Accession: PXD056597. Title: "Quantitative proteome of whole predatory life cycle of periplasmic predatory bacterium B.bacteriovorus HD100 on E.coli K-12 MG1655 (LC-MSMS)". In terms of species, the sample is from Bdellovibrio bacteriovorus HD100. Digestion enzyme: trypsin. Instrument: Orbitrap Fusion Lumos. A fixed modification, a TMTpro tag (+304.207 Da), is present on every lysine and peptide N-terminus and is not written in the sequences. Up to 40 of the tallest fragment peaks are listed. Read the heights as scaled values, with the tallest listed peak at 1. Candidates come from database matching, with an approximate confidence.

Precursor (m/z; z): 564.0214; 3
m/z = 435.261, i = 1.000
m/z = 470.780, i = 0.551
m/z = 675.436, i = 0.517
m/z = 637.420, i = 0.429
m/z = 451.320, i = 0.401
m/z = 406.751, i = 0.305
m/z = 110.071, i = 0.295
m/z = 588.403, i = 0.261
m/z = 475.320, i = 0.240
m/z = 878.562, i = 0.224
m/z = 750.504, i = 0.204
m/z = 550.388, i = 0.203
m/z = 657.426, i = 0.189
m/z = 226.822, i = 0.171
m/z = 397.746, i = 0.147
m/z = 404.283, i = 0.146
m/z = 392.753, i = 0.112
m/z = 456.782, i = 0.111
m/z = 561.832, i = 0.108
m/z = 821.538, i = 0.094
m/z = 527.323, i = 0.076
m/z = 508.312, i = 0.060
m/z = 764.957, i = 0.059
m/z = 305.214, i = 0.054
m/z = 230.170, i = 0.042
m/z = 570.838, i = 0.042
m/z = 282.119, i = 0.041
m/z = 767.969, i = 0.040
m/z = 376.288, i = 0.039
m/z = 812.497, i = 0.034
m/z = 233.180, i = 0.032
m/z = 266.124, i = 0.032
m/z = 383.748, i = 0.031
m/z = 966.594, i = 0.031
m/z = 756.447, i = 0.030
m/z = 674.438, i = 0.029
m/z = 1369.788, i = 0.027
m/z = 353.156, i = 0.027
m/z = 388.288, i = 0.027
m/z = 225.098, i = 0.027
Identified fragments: immonium H 110.071, SH internal 225.098, HGA internal 266.124, SHG internal 282.119, whole tag 305.214, SHGA internal 353.156, a1 376.288, b5-H2O 2+ 397.746, b1 404.283, b5 2+ 406.751, b6 2+ 435.261, y1 451.320, b7 2+ 470.780, b2 475.320, y7 2+ 508.312, b8 2+ 527.323, y2 550.388, b9-H2O 2+ 561.832, b9 2+ 570.838, b3 588.403, y3 637.420, b4-H2O 657.426, b4 675.436, y4 750.504, b5 812.497, y5 821.538, y6 878.562
Potential peptides:
#1 VAISHGALSVK: confident
Theoretical neutral mass: 1689.0434 Da; Share of listed intensity explained: 89%; Backbone bonds with an ion: 10 of 10; Source protein: Flagellar P-ring protein (flgI, Q6MQD7); Protein's organism: Bdellovibrio bacteriovorus